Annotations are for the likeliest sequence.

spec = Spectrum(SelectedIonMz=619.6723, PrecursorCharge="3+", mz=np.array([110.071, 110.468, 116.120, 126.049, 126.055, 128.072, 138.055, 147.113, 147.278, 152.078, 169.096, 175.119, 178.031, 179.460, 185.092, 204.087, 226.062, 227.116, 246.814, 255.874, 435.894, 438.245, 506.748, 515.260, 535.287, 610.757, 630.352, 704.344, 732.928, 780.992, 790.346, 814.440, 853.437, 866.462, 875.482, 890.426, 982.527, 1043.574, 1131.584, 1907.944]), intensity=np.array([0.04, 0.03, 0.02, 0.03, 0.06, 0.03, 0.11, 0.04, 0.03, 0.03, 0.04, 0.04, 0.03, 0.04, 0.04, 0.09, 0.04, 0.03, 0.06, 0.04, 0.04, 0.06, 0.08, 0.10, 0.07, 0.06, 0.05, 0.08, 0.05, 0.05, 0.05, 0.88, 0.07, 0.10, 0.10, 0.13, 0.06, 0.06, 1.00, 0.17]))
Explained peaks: b8(2+) = 438.245, y11(2+) = 535.287, y6 = 630.352, y8 = 814.440, b8 = 875.482, y10 = 982.527, b10 = 1043.574
Best candidate: K(+8)K(+8)EVDATSPAPSTSSTVK(+8) - tentative, 60%

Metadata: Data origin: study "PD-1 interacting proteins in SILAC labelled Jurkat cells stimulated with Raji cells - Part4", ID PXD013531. Taxonomy: Homo sapiens. Conditions of this sample: strain: Jurkat T cells with heavy-labelled Raji B cells; material: PD-1-OST affinity-purified complexes from cell lysate; extract: Strep-Tactin affinity purification. The digest was prepared with trypsin. MS used: Orbitrap Fusion Lumos. Fragment m/z values are singly charged equivalents where a charge could be assigned, and as recorded otherwise.